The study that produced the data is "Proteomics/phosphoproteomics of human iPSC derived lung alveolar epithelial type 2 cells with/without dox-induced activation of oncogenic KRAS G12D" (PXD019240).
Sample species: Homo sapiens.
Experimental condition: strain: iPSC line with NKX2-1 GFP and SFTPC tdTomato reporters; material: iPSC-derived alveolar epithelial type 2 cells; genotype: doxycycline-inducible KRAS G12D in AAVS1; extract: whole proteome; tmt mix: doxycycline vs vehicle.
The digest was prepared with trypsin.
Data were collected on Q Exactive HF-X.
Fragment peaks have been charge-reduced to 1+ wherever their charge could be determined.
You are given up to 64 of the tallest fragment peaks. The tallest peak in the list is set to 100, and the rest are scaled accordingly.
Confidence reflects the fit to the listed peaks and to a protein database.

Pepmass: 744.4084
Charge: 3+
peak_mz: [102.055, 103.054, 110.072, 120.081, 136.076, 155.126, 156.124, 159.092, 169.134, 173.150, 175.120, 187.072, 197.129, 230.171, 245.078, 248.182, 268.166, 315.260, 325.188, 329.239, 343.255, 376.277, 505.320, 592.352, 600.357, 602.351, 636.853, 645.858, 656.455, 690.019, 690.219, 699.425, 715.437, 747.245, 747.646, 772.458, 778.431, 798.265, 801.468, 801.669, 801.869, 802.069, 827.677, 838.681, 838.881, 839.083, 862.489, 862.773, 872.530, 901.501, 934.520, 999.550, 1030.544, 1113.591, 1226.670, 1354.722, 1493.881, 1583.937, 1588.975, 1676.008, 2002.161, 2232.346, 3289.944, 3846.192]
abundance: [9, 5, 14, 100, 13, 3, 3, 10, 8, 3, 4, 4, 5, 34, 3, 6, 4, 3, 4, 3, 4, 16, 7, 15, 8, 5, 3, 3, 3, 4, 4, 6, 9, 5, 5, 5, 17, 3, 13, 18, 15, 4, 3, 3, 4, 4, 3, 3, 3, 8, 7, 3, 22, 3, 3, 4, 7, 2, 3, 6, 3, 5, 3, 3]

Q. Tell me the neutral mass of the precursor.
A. 2230.203 Da, found by subtracting 1.00728 from the m/z and multiplying the difference by 3.

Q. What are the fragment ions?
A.
376.277 y1
505.320 y2
592.352 y3
778.431 y4
934.520 y6
329.239 b1
602.351 b3
715.437 b4
772.458 b5
901.501 b6
1030.544 b7
1226.670 b9
1354.722 b11
268.166 int PVA
325.188 int PVAG
102.055 imm(E)
159.092 imm(W)
230.171 tag ion

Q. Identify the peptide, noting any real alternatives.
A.
1) (+229.16)-VSWLGEEPVAGVWSEK(+229.16): very strong

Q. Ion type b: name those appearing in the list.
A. b1, b3, b4, b5, b6, b7, b9 and b11.

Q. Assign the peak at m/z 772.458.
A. m/z 772.458 corresponds to b5, i.e. the first 5 residues (VSWLG), charge 1+.